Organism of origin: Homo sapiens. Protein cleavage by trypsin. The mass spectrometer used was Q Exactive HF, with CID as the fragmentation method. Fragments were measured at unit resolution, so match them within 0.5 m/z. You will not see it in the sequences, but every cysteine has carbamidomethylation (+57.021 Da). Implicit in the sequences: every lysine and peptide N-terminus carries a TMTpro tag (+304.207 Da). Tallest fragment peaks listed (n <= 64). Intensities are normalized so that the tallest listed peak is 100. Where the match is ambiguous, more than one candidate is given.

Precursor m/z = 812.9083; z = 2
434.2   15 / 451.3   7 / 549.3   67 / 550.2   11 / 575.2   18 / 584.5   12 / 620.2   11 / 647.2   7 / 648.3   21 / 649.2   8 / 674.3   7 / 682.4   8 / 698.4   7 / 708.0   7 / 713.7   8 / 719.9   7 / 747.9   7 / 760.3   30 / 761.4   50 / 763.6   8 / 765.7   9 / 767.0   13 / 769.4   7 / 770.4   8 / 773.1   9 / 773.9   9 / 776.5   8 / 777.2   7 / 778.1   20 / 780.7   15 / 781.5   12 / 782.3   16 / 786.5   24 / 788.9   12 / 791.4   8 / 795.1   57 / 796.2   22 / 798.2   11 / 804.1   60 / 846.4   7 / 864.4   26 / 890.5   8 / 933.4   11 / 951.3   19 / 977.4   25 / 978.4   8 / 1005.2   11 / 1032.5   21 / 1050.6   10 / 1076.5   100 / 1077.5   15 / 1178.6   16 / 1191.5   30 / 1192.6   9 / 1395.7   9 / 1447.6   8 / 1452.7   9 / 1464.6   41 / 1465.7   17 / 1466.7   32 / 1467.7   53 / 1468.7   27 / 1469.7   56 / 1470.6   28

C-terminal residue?
Arginine, written R.

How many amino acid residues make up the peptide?
13 residues long.

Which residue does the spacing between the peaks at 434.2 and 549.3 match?
With a residue mass of 115.0, aspartate (D) matches the gap of 115.1.

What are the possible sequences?
EDVSESVGASGQR 99%

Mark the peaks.
575.2 y(6) | 674.3 y(7) | 761.4 y(8) | 890.5 y(9) | 977.4 y(10) | 1076.5 y(11) | 1191.5 y(12) | 434.2 b(1) | 549.3 b(2) | 648.3 b(3) | 864.4 b(5) | 951.3 b(6) | 1050.6 b(7) | 1178.6 b(9) | 846.4 b(5)-H2O | 933.4 b(6)-H2O | 1032.5 b(7)-H2O | 620.2 a(3) | 804.1 precursor-H2O^2 | 550.2 b(2) iso1 | 649.2 b(3) iso1 | 978.4 y(10) iso1 | 1077.5 y(11) iso1 | 1192.6 y(12) iso1

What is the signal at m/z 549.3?
m/z 549.3 is due to b(2), that is, the first 2 residues (ED), charge 1+.

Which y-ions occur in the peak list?
y6, y7, y8, y9, y10, y11 and y12.